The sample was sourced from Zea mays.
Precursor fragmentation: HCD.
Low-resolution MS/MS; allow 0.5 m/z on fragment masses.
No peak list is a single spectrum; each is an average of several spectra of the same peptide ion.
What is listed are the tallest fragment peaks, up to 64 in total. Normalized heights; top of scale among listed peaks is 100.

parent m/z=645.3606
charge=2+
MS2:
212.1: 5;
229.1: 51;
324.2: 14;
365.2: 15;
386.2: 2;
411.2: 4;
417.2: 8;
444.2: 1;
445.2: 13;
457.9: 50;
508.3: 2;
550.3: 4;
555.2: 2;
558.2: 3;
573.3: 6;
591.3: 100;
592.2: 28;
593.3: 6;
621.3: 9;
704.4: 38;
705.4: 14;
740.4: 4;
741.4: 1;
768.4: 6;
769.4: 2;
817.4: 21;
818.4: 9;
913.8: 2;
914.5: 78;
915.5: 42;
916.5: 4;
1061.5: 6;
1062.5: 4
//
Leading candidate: DLFPLLPEAFK, confident, 99%
Modified residues: none
Molecular formula: C64H96N12O16
Calculated monoisotopic mass: 1288.7067 Da
Explained intensity: 88%
Fragment matches: y(3) (365.2); y(5) (591.3); y(6) (704.4); y(7) (817.4); y(8) (914.5); y(8)^2+ (457.9); y(9) (1061.5); b(2) (229.1); y(5)-18 (573.3); b(2)-17 (212.1); a(4) (445.2); a(5) (558.2); a(7) (768.4); y(5) 13C (592.2); y(6) 13C (705.4); y(7) 13C (818.4); y(8) 13C (915.5); y(9) 13C (1062.5)